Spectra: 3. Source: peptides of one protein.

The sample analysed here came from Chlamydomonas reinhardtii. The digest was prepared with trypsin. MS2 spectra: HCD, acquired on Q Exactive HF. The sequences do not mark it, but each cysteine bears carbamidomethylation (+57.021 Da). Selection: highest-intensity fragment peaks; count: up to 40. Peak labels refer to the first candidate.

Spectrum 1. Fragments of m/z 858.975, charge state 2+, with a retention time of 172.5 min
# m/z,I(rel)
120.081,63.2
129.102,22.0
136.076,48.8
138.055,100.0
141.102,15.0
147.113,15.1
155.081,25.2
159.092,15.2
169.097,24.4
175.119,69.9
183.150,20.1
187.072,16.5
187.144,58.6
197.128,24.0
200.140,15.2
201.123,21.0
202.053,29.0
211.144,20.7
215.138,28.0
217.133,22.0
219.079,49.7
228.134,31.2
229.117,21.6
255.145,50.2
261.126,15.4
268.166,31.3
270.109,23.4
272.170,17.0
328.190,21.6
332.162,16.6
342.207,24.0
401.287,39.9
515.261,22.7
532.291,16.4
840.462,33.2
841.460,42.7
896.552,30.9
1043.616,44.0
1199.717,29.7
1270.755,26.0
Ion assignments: 175.119 is y1, 401.287 is y3, 896.552 is y8, 1043.616 is y9, 1199.717 is y11, 1270.755 is y12, 219.079 is b2, 332.162 is b3, 155.081 is b2-CH4SO, 268.166 is b3-CH4SO, 228.134 is int. AGV, 120.081 is imm. F
Match: AM[+15.9949]LDAGVFPAVIDLLR [99%]

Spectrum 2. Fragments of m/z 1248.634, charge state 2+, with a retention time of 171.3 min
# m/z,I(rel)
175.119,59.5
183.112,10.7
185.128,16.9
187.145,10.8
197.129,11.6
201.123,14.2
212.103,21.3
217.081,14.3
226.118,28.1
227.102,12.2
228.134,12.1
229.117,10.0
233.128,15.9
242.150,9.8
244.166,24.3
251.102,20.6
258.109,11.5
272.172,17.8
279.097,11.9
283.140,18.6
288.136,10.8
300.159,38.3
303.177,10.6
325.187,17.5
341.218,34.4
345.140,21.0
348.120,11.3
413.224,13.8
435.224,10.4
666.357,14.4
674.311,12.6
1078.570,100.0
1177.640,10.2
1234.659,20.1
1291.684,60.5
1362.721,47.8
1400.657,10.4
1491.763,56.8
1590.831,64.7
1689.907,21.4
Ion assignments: 175.119 is y1, 303.177 is y2, 666.357 is y5, 1078.570 is y9, 1177.640 is y10, 1234.659 is y11, 1291.684 is y12, 1362.721 is y13, 1491.763 is y14, 1590.831 is y15, 1689.907 is y16, 185.128 is b2, 300.159 is b3, 1400.657 is b14-H2O, 183.112 is int. LS-H2O, 197.129 is int. VP, 201.123 is int. LS, 217.081 is int. SE, 228.134 is int. QV, 229.117 is int. LD, 242.150 is int. LQ, 251.102 is int. YS, 258.109 is int. EQ, 279.097 is int. DY, 325.187 is int. GVPA, 345.140 is int. SEQ, 413.224 is int. PAML
Match: ALDYSEQVVEAGGVPAMLSYLQR [99%]

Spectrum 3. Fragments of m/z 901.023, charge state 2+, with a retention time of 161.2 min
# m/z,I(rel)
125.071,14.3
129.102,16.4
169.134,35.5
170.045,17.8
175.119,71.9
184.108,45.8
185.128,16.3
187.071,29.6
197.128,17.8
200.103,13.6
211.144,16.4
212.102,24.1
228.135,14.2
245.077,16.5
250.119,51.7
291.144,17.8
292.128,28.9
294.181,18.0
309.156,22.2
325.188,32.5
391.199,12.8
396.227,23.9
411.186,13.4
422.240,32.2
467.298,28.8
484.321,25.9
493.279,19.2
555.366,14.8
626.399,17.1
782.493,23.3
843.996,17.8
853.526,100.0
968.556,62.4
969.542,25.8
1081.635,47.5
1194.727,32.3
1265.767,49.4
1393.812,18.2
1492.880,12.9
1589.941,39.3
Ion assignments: 175.119 is y1, 484.321 is y4, 555.366 is y5, 626.399 is y6, 782.493 is y8, 853.526 is y9, 968.556 is y10, 1081.635 is y11, 1194.727 is y12, 1265.767 is y13, 1393.812 is y14, 1492.880 is y15, 1589.941 is y16, 843.996 is y17^2, 212.102 is b2, 309.156 is b3, 467.298 is y4-NH3, 291.144 is b3-H2O, 292.128 is b3-NH3, 391.199 is b4-NH3, 184.108 is a2, 169.134 is int. PV-CO, 185.128 is int. AL, 187.071 is int. DA, 197.128 is int. PV, 200.103 is int. QA, 211.144 is int. PL, 228.135 is int. VQ, 294.181 is int. PPV, 325.188 is int. PVQ, 396.227 is int. PVQA, 422.240 is int. PPVQ, 493.279 is int. PPVQA
Match: NPPVQALLDAGVAAPLVR [99%]

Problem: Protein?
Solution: Importin subunit alpha (CHLRE_02g094350v5, A0A2K3E1G3).

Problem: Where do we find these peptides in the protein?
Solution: NPPVQALLDAGVAAPLVR (263-280), ALDYSEQVVEAGGVPAMLSYLQR (510-532), AMLDAGVFPAVIDLLR (566-581).

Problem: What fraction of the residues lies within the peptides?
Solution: 8%, that is 57 of 721 residues.